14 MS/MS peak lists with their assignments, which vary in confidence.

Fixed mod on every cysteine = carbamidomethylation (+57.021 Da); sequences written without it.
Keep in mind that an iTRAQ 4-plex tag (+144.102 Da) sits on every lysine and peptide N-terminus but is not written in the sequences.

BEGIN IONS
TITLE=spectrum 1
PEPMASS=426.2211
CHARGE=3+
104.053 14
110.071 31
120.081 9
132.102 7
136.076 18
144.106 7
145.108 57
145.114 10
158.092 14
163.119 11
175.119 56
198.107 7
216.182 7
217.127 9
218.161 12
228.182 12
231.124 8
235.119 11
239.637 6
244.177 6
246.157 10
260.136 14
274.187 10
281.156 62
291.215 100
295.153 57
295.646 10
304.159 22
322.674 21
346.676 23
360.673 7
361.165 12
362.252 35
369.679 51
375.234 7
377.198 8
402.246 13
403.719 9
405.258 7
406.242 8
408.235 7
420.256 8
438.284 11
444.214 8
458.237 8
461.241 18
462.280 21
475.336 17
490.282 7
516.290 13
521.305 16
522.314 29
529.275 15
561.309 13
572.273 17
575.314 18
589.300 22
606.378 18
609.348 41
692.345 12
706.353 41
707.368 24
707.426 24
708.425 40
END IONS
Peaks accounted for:
| m/z | ion |
|---|---|
| 104.053 | imm M |
| 110.071 | imm H |
| 145.108 | intact tag |
| 218.161 | a1 |
| 246.157 | b1 |
| 274.187 | y1-NH3 |
| 291.215 | y1 |
| 402.246 | y2-H2O |
| 420.256 | y2 |
| 444.214 | b3-NH3 |
| 461.241 | b3 |
| 561.309 | a5 |
| 572.273 | b5-NH3 |
| 589.300 | b5 |
Putative peptide: TSQGAMHEK (tentative, 45%); or something else (tentative, 55%)

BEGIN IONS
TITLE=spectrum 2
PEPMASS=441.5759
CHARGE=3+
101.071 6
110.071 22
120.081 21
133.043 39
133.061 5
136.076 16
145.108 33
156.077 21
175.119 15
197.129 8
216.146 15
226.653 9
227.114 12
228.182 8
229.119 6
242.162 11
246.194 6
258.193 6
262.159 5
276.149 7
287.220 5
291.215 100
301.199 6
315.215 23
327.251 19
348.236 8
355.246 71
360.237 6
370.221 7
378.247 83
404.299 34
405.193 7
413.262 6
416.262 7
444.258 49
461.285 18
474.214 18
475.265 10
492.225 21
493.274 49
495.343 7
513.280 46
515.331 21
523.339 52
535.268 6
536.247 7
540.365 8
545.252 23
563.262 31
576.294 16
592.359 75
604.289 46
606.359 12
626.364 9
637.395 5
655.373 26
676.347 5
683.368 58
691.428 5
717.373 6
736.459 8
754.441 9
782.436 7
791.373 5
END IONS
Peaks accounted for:
| m/z | ion |
|---|---|
| 101.071 | imm Q |
| 145.108 | intact tag |
| 276.149 | b1 |
| 291.215 | y1 |
| 404.299 | y2 |
| 405.193 | b2 |
| 474.214 | b3-H2O |
| 492.225 | b3 |
| 515.331 | y3-NH3 |
| 535.268 | a4 |
| 545.252 | b4-H2O |
| 563.262 | b4 |
| 676.347 | b5 |
| 791.373 | b6 |
Putative peptide: MESALDQLK (fairly confident, 90%)
Probably mixed in: AVECLLDSK, 3+, precursor 441.58. Ions: b2 315.215, y2 378.247, b3 444.258, y3 493.274, b4 604.289, y4 606.359, b5 717.373

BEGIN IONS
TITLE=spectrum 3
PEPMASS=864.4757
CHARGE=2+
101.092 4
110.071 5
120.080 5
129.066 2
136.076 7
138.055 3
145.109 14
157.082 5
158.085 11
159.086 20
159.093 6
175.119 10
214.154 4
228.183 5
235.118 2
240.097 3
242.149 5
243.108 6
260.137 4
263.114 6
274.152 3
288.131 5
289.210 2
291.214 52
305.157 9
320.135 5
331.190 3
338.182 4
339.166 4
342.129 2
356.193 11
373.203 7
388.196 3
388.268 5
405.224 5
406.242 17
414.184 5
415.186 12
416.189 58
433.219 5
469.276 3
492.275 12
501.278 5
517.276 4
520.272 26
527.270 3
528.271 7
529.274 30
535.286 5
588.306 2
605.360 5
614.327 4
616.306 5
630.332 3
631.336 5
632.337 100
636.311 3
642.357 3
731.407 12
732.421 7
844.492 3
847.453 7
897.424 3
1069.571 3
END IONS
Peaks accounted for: -
Putative peptide: no reliable match

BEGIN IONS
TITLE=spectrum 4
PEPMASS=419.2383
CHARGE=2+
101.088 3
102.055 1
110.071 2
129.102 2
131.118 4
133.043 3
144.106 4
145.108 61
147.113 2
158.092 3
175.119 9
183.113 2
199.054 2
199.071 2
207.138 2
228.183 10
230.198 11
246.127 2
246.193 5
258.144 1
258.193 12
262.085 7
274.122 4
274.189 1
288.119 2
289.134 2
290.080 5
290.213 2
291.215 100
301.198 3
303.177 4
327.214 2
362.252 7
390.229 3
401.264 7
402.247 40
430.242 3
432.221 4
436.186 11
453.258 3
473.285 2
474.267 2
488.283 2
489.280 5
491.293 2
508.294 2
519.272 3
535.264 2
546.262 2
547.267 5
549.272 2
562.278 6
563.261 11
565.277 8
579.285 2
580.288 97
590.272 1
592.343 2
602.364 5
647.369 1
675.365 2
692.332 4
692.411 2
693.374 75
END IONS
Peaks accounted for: -
Putative peptide: unidentified

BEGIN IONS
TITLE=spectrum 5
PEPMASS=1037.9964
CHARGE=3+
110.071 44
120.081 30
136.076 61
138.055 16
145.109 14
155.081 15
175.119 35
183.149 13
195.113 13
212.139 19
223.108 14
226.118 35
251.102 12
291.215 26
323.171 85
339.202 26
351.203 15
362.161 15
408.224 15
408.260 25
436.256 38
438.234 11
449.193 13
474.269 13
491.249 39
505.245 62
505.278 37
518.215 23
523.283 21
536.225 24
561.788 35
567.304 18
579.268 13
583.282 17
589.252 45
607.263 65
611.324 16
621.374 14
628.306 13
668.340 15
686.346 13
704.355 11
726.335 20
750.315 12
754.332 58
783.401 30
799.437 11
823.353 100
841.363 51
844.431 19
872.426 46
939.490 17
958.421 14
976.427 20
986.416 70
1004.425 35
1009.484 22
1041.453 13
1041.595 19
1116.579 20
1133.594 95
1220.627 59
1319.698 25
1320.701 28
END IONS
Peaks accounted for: -
Putative peptide: unidentified

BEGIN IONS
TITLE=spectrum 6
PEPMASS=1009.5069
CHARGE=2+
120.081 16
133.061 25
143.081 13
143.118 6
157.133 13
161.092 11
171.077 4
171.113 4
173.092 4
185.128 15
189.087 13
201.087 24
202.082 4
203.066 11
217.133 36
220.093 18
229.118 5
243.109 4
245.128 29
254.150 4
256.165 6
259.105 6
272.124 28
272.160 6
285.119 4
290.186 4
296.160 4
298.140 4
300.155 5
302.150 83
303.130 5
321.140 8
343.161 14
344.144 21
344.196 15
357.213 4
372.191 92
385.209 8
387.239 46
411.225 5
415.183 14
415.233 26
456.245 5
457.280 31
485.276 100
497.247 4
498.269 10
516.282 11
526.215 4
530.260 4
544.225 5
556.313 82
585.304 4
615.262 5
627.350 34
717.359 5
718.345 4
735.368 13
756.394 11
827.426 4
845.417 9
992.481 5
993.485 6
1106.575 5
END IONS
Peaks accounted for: -
Putative peptide: no reliable match

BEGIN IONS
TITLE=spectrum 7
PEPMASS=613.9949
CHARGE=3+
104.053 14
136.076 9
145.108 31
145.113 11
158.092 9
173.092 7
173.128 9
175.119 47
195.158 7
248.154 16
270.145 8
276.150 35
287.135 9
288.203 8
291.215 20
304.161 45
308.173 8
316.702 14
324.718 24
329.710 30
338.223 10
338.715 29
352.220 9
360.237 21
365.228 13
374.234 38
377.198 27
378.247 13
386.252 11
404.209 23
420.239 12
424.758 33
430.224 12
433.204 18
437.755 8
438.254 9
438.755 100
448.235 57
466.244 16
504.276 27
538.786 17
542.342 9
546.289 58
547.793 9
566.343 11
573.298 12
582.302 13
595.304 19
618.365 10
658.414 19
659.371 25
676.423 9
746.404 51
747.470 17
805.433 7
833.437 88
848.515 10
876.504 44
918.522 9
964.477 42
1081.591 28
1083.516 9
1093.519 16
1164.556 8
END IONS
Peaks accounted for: -
Putative peptide: no peptide assigned

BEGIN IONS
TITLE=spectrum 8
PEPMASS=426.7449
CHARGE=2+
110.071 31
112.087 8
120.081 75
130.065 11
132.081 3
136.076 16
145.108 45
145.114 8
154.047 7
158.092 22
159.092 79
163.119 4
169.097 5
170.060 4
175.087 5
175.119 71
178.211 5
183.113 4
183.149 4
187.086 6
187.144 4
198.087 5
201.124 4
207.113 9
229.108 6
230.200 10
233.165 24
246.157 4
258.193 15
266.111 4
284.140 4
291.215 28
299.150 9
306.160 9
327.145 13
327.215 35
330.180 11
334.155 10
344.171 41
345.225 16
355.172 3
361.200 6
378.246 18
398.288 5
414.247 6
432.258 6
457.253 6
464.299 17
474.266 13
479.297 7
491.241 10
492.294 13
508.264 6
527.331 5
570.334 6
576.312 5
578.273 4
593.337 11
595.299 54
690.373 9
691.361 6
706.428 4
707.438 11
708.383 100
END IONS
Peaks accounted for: -
Putative peptide: unidentified

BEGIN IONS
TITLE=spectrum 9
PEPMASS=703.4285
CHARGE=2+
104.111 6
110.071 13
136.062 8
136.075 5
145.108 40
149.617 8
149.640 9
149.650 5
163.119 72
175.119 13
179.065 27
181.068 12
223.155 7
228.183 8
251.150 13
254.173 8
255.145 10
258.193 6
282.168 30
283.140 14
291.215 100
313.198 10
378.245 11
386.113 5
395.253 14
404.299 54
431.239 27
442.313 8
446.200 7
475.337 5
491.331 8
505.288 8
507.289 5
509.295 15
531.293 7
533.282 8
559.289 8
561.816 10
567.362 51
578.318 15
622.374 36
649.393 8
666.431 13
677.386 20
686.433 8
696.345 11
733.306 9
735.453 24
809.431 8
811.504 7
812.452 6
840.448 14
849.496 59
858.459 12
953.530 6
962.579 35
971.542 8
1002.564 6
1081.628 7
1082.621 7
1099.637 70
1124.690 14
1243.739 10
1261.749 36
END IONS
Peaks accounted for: -
Putative peptide: no reliable match

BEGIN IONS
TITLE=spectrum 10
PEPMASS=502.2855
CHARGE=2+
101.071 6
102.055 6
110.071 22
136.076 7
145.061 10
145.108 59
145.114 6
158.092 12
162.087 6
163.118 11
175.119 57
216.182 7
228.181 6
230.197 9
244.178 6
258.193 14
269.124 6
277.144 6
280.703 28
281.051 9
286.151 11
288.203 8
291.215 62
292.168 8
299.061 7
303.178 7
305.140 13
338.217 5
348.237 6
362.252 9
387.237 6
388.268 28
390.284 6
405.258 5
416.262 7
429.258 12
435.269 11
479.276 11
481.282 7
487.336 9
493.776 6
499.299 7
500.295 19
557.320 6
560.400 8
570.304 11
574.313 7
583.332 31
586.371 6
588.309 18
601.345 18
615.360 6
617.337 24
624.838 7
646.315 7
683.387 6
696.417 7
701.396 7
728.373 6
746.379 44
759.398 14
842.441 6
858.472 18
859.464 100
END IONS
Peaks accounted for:
| m/z | ion |
|---|---|
| 101.071 | imm Q |
| 102.055 | imm E |
| 145.108 | intact tag |
| 158.092 | y1-NH3 |
| 175.119 | y1 |
| 230.197 | a1 |
| 258.193 | b1 |
| 286.151 | y2-NH3 |
| 303.178 | y2 |
| 387.237 | b2 |
| 416.262 | y3 |
| 493.776 | prec-NH3²⁺ |
| 570.304 | b4-H2O |
| 588.309 | b4 |
| 617.337 | y5 |
| 683.387 | b5-H2O |
| 701.396 | b5 |
| 728.373 | y6-H2O |
| 746.379 | y6 |
Putative peptide: LENSLQR (tentative, 55%); or something else (tentative, 45%)

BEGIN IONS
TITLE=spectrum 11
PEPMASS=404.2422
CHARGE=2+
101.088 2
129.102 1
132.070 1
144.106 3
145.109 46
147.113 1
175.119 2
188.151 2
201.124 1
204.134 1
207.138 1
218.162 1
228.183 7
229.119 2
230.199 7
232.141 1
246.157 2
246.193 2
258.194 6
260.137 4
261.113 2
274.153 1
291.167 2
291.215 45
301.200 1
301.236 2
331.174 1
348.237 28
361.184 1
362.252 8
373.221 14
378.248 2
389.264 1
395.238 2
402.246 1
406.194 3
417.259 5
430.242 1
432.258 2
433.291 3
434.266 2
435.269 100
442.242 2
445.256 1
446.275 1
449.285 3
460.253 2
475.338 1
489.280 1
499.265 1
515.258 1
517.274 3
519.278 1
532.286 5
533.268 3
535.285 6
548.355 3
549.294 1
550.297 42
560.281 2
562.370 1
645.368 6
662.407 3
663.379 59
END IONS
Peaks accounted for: -
Putative peptide: unassigned

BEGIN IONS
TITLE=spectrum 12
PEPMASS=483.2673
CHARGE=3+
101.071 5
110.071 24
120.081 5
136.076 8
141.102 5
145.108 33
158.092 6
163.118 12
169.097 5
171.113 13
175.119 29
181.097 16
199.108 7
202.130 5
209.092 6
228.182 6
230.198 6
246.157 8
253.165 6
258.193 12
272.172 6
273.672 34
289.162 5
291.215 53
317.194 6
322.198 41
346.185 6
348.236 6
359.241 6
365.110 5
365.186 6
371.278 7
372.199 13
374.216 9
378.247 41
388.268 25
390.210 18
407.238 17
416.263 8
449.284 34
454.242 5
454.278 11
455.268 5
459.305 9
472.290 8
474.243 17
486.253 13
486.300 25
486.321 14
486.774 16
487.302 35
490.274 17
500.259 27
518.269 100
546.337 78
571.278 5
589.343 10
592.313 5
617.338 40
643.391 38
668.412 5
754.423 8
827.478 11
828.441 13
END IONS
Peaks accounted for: -
Putative peptide: unidentified

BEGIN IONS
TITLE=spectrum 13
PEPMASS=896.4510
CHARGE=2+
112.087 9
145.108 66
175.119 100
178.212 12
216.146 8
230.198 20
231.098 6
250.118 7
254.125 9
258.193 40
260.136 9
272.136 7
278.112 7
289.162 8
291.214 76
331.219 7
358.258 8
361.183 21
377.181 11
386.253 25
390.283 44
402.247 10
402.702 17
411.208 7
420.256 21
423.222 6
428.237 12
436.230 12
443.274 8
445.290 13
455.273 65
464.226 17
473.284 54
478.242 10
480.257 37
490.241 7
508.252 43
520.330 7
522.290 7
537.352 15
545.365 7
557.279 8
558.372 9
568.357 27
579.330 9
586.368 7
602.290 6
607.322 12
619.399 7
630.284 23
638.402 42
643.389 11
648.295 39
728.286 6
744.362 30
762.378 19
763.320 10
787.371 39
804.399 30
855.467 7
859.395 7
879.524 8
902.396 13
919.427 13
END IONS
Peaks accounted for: -
Putative peptide: none found

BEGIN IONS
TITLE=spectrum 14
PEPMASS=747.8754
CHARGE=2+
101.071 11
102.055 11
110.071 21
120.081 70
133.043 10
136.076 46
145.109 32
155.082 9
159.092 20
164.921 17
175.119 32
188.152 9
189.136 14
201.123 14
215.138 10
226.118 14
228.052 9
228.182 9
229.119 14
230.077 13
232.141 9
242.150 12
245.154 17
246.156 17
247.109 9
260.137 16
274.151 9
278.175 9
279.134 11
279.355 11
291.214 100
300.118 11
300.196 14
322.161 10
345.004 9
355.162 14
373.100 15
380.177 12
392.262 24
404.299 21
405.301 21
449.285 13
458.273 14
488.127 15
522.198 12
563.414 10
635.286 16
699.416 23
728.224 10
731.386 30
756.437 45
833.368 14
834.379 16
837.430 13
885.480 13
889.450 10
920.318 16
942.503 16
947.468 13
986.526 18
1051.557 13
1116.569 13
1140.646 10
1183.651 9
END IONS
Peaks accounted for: -
Putative peptide: none found

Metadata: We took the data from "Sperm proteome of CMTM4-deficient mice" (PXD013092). Sample species: Mus musculus. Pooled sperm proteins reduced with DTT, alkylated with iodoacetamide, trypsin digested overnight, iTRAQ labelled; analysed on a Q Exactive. Experimental condition: material: sperm; itraq mix: Cmtm4 knockout and wild type. Digestion: trypsin. Instrument = Q Exactive.